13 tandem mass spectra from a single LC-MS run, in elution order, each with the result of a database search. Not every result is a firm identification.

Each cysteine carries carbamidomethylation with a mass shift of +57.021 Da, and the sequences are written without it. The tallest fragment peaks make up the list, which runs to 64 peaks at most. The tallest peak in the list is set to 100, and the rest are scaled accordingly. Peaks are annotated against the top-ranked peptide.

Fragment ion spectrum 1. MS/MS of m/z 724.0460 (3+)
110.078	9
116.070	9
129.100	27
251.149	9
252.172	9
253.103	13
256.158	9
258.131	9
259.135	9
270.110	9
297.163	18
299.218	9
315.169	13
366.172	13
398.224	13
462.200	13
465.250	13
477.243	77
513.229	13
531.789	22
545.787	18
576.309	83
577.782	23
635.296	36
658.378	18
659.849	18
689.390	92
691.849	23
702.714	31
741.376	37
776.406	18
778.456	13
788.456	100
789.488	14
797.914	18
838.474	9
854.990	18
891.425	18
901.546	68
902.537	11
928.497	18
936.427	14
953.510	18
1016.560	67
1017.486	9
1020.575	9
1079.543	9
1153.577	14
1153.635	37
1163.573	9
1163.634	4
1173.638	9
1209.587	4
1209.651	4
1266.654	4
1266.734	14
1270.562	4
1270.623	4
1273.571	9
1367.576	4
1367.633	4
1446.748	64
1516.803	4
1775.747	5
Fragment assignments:
ion	m/z
y5	477.243
y6	576.309
y7	689.390
y8	788.456
y9	901.546
y10	1016.560
y11	1153.635
y12	1266.734
y17++	928.497
b3	315.169
b4	462.200
b9	1017.486
b10++	577.782
b11++	635.296
b12++	691.849
b13++	741.376
b14++	797.914
y2-NH3	259.135
b5-CH4SO	513.229
b9-CH4SO	953.510
precursor-CH4SO+++	702.714
internal IH	251.149
Possible identities: {"DAKM[Oxidation]DKAQIHDIVLVGGSTR": 0.85, "DAKMDKSQIHDIVLVGGSTR": 0.15}
Formula: C91H156N28O31S | Intensity explained: 61% | Residues the ladder does not order: D1-K3, D5-Q8, G16-R20

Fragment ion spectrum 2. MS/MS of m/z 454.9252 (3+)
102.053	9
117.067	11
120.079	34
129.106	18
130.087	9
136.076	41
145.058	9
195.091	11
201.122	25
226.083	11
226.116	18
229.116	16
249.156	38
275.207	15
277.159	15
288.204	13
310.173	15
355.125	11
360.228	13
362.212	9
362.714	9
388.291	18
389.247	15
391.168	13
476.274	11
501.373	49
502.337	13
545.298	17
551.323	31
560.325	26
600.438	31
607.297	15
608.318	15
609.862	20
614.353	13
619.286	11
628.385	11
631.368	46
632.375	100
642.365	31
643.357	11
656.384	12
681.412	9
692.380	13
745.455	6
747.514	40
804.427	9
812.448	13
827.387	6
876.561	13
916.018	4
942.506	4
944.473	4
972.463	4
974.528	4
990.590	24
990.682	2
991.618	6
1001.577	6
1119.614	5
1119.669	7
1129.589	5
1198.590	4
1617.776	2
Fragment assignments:
ion	m/z
y2	275.207
y3	388.291
y4	501.373
y5	600.438
y6	747.514
y7	876.561
y8	990.590
y9++	560.325
y10++	609.862
y1-NH3	130.087
y9-H2O++	551.323
b3-H2O	226.116
a2	117.067
internal FVL	360.228
imm(E)	102.053
imm(F)	120.079
Possible identities: {"GSVENEFVLLKK": 0.90}
Formula: C62H103N15O19 | Intensity explained: 34% | Residues the ladder does not order: G1-S2

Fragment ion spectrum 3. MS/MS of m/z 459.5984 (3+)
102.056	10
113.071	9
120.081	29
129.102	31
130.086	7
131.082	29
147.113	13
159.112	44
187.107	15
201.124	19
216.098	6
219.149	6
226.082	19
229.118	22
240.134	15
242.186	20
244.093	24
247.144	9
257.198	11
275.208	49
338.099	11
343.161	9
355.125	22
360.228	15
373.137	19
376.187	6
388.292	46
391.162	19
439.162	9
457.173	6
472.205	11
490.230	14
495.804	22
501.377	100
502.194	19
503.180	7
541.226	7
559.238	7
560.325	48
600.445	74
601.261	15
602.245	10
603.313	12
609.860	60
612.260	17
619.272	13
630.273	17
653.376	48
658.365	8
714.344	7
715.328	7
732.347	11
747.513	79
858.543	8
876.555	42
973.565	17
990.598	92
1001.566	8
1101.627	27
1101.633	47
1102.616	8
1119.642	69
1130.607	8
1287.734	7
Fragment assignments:
ion	m/z
y1	147.113
y2	275.208
y3	388.292
y4	501.377
y5	600.445
y6	747.513
y7	876.555
y8	990.598
y8++	495.804
y9	1119.642
y9++	560.325
y10++	609.860
y11++	653.376
b6	630.273
y1-H2O	129.102
y1-NH3	130.086
y2-H2O	257.198
y7-H2O	858.543
y8-NH3	973.565
y9-H2O	1101.633
y9-NH3	1102.616
y11-H2O	1287.734
b3-H2O	240.134
b6-H2O	612.260
a2	131.082
internal SV-CO	159.112
internal SV	187.107
internal VE-CO	201.124
internal EN-CO	216.098
internal FV-CO	219.149
internal EN-H2O	226.082
internal VE	229.118
internal LK	242.186
internal EN	244.093
internal FV	247.144
internal VEN	343.161
internal ENE-H2O	355.125
internal FVL	360.228
internal ENE	373.137
internal EFV	376.187
internal NEF	391.162
internal VENE	472.205
internal NEFV	490.230
imm(E)	102.056
imm(F)	120.081
Possible identities: {"ASVENEFVLLKK": 0.99}
Formula: C63H105N15O19 | Intensity explained: 87% | Residues the ladder does not order: none

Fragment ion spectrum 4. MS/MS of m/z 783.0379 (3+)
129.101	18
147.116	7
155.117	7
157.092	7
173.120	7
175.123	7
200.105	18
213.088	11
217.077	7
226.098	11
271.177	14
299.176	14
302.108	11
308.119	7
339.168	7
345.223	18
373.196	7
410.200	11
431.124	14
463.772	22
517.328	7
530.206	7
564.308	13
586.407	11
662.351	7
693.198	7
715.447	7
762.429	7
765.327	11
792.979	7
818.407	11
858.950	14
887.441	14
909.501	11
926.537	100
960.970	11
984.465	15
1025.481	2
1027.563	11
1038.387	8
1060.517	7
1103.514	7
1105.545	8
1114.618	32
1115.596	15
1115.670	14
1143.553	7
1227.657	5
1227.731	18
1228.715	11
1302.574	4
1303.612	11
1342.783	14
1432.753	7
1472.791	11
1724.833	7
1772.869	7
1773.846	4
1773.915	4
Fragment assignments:
ion	m/z
y3	345.223
y5	586.407
y6	715.447
y8	926.537
y8++	463.772
y10	1114.618
y16	1772.869
b3	200.105
b4	299.176
y8-NH3	909.501
b5-H2O	410.200
a4	271.177
Possible identities: {"AAGVEM[Oxidation]GDEEDLSTPNEKLLGR": 0.90}
Formula: C96H159N27O39S | Intensity explained: 38% | Residues the ladder does not order: A1-G3, E5-M6, G7-L12, S13-T14, P15-N16, K18-L19, L20-R22

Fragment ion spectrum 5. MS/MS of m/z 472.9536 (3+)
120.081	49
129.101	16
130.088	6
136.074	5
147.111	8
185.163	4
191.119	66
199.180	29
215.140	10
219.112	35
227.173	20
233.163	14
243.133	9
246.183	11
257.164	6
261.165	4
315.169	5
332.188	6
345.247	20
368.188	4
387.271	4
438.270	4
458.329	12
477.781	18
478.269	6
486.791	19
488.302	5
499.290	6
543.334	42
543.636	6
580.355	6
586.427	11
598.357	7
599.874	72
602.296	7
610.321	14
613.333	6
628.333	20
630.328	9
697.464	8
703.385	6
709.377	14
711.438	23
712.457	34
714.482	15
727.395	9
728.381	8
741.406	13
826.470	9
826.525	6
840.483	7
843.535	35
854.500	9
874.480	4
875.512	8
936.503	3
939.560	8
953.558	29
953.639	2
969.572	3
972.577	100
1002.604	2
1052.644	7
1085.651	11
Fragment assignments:
ion	m/z
y1	147.111
y2	246.183
y3	345.247
y4	458.329
y5	586.427
y6	714.482
y7	843.535
y8	972.577
y8++	486.791
y9	1085.651
y9++	543.334
y10++	599.874
b2	219.112
y1-H2O	129.101
y1-NH3	130.088
y6-NH3	697.464
y8-H2O++	477.781
y8-NH3++	478.269
a2	191.119
internal LI-CO	199.180
internal IE-CO	215.140
internal LI	227.173
internal IE	243.133
internal EQKI	499.290
imm(F)	120.081
Possible identities: {"AFLIEEQKIVVK": 0.99}
Formula: C67H113N15O18 | Intensity explained: 65% | Residues the ladder does not order: A1-F2

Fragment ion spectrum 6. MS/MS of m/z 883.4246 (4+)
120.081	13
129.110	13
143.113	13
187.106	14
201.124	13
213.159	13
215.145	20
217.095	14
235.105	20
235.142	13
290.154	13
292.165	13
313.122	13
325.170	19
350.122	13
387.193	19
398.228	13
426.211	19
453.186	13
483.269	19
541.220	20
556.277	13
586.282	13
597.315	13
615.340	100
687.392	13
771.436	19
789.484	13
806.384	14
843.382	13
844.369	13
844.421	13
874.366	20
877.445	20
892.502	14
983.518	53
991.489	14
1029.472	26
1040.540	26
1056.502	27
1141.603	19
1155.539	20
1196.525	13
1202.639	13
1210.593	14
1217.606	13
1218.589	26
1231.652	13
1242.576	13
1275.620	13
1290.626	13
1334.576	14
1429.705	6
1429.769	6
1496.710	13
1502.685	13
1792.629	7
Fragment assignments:
ion	m/z
y6	615.340
y8	771.436
y10	983.518
y11	1040.540
y12	1141.603
y19++	877.445
b2	187.106
b9	874.366
b15-H2O	1502.685
imm(F)	120.081
Possible identities: {"SVGDGETVEFDVVEGEKGAEAANVTGPDGVPVQGSK": 0.60}

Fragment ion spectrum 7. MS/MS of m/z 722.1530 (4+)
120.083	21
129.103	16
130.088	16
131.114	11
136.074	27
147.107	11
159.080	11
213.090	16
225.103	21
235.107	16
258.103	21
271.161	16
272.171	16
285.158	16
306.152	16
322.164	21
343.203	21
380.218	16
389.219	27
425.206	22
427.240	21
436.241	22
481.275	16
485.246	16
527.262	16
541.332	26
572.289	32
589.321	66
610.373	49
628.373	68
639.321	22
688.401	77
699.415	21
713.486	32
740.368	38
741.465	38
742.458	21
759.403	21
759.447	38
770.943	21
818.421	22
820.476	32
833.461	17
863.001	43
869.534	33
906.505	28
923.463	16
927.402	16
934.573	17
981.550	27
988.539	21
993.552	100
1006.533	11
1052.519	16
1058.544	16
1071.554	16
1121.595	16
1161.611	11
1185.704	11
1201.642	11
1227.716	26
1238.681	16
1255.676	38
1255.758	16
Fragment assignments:
ion	m/z
y4	389.219
y6	589.321
y7	688.401
y8	759.447
y8++	380.218
y9	906.505
y10	993.552
y12	1161.611
b6	628.373
b7	741.465
b8	869.534
b12	1255.676
b16++	863.001
y1-H2O	129.103
y1-NH3	130.088
b6-H2O	610.373
b9-NH3	981.550
b12-NH3	1238.681
a12	1227.716
internal SF	235.107
internal LNG	285.158
imm(F)	120.083
Possible identities: {"RLTVASLQESGLKVNQPASFAVSLNGAK": 0.90}
Formula: C126H213N37O40 | Intensity explained: 49% | Residues the ladder does not order: R1-S6, E9-L12, K13-Q16, P17-A18, S23-L24, N25-K28

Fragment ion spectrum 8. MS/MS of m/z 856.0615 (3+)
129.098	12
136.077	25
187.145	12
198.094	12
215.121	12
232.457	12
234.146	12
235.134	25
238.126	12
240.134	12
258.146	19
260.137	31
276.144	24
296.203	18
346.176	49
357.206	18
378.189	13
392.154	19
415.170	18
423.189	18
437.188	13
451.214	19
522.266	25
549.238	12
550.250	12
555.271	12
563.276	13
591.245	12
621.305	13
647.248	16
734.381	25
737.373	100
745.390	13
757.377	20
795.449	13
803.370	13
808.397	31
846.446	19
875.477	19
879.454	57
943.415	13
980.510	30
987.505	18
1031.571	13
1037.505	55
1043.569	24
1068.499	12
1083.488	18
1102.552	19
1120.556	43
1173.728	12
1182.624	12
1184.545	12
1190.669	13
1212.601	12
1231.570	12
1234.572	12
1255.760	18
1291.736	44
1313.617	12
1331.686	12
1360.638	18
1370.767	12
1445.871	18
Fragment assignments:
ion	m/z
y7	737.373
y8	808.397
y9	879.454
y11	1037.505
y12	1184.545
b3	437.188
b5	621.305
b6	734.381
y2-H2O	258.146
imm(Y)	136.077
Possible identities: {"LCYLALDFEQEM[Oxidation]GTAASSSSLEK": 0.90}
Formula: C109H172N26O41S2 | Intensity explained: 27% | Organism: Cyprinus carpio | Residues the ladder does not order: L1-Y3, L4-A5, D7-E11, G13-T14, S17-K23

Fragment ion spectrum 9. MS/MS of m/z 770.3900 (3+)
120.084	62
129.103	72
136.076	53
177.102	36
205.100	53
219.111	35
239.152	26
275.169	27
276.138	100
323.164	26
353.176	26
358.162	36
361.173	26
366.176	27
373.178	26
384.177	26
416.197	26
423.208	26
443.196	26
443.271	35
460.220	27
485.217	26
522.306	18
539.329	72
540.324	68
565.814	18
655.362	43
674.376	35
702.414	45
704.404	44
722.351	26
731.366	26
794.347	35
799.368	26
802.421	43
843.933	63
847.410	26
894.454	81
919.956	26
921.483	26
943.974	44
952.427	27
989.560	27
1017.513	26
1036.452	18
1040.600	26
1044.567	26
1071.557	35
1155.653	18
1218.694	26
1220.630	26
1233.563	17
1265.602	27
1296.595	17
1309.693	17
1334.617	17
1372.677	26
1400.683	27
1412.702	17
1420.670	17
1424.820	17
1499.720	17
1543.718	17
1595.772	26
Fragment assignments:
ion	m/z
y2	275.169
y11++	655.362
y14++	843.933
y15++	894.454
y16++	943.974
y17++	1017.513
b2	205.100
b3	276.138
b4	423.208
y1-H2O	129.103
y9-NH3	1040.600
y10-NH3	1155.653
a2	177.102
Possible identities: {"GFAFVTFDDHDSVDRIVIQK": 0.90}
Formula: C105H157N27O32 | Intensity explained: 29% | Residues the ladder does not order: G1-F2, F7-D9, H10-I18, Q19-K20

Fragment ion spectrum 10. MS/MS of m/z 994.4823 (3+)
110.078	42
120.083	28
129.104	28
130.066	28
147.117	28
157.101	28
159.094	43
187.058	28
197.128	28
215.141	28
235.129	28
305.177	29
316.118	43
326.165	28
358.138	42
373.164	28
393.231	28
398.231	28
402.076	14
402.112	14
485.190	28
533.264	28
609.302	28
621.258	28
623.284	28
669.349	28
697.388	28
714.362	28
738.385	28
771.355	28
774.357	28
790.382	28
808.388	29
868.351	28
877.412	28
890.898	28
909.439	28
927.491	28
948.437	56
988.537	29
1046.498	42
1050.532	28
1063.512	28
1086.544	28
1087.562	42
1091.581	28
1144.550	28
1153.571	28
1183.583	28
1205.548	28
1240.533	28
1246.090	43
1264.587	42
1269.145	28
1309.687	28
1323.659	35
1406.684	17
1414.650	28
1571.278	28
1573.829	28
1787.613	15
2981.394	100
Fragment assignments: none
Possible identities: unidentified

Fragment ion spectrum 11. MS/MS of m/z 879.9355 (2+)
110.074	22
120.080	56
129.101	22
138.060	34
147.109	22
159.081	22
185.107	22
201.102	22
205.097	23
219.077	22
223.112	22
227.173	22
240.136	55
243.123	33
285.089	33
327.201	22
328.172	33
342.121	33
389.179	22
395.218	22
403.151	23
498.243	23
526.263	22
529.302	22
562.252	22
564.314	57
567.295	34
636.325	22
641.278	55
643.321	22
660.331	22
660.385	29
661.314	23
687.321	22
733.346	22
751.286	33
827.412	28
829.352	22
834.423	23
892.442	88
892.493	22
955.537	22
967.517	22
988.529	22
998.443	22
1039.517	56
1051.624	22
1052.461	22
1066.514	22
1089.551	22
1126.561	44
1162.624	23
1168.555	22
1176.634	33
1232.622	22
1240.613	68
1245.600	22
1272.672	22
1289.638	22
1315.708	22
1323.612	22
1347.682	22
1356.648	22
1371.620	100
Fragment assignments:
ion	m/z
y4	564.314
y7	892.442
y8	1039.517
y9	1126.561
b2	219.077
b4	389.179
y5-H2O	661.314
imm(F)	120.080
Possible identities: {"AM[Oxidation]GIMISFVNDIFER": 0.85}
Formula: C78H123N19O23S2 | Intensity explained: 19% | Organism: Cyprinus carpio | Residues the ladder does not order: A1-M2, G3-I4, M5-I6, V9-D11, I12-R15

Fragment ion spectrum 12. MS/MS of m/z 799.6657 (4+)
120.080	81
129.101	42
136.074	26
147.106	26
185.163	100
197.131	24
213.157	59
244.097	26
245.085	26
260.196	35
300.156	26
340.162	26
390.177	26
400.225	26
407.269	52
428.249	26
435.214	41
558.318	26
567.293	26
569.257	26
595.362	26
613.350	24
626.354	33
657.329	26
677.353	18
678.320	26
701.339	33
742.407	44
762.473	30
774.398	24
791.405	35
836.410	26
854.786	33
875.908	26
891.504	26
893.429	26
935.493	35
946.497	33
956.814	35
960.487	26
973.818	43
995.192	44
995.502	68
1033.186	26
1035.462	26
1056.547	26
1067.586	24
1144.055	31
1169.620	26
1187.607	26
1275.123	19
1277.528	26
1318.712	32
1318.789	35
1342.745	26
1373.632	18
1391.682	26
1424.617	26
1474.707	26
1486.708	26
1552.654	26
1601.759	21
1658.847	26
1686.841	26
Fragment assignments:
ion	m/z
y2	260.196
y3	407.269
y6	762.473
y7	891.504
y10++	595.362
y24+++	956.814
b2	213.157
y1-H2O	129.101
b20-H2O++	1144.055
a2	185.163
internal IEG	300.156
internal EGLK	428.249
imm(F)	120.080
Possible identities: {"VLDELTM[Oxidation]ARSDLEM[Oxidation]QIEGLKEELIFLK": 0.90}
Formula: C140H235N33O47S2 | Intensity explained: 28% | Residues the ladder does not order: V1-L2, E4-E17, G18-K20, E22-I24, L26-K27

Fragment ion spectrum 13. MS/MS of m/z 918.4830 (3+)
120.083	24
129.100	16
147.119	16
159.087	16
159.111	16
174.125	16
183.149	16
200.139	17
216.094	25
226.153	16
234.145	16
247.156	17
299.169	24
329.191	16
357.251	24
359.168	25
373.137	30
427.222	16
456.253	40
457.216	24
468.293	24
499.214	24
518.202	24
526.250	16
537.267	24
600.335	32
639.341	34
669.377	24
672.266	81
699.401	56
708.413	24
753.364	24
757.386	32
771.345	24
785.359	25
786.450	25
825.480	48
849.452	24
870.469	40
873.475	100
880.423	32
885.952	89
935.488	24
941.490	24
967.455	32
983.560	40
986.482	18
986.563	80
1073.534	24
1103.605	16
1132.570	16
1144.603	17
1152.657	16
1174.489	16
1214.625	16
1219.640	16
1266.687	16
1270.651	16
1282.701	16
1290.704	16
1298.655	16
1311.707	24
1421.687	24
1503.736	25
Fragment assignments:
ion	m/z
y3	357.251
y5	600.335
y6	699.401
y7	786.450
y8	873.475
y9	986.563
y13	1503.736
y16++	885.952
y17++	935.488
b9	983.560
y24-NH3++	1311.707
b5-NH3	526.250
b6-NH3	639.341
b7-H2O	753.364
a2	200.139
internal PGLCED	672.266
Possible identities: {"NLSDLIDLVPGLCEDLLSSVDQPLK": 0.90}
Formula: C120H201N29O42S | Intensity explained: 40% | Residues the ladder does not order: N1-L8, P10-L12, C13-L16, D21-Q22, P23-K25

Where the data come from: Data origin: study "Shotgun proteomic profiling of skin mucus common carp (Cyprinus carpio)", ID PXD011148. Sample from Cyprinus carpio. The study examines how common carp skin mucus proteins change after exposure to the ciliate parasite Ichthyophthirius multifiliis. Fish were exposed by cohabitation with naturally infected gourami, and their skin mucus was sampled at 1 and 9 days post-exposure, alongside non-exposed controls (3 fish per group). Conditions of this sample: material: skin mucus; treatment: Ichthyophthirius multifiliis exposure by cohabitation; time: 9 days post-exposure; group: exposed 9 days. The enzyme used for digestion was trypsin. Mass spectrometer: TripleTOF 5600.